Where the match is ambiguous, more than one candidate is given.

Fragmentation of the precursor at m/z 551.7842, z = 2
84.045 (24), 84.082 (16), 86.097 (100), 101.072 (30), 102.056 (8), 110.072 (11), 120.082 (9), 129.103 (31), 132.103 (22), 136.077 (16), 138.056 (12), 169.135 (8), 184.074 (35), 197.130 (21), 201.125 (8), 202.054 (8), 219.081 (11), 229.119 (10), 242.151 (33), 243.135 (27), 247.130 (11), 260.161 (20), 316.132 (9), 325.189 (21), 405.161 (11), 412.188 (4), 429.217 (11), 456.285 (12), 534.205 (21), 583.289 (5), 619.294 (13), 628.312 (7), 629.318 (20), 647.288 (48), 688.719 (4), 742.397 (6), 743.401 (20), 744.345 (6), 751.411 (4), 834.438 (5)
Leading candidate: AM[Oxidation]WELPVQI 99%
PTMs: oxidation on M2
Theoretical neutral mass: 1101.5529 Da
Precursor mass error: +0.9 ppm
Share of listed intensity explained: 60%
Bonds covered: 7 of 8
Neutral mass: 1101.554 Da
Fragment assignments: imm E-H2O 84.045 | imm L/I 86.097 | imm Q 101.072 | imm E 102.056 | y1 132.103 | b2 219.081 | y2-H2O 242.151 | y2-NH3 243.135 | y2 260.161 | int. PVQ 325.189 | b3 405.161 | int. WEL 429.217 | y4 456.285 | b4 534.205 | b5-CH4SO 583.289 | a5 619.294 | b5 647.288 | b6 744.345

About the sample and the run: Source organism: Homo sapiens. Which protease was used? None; the peptides were measured undigested. Mass spectrometer: Q Exactive HF.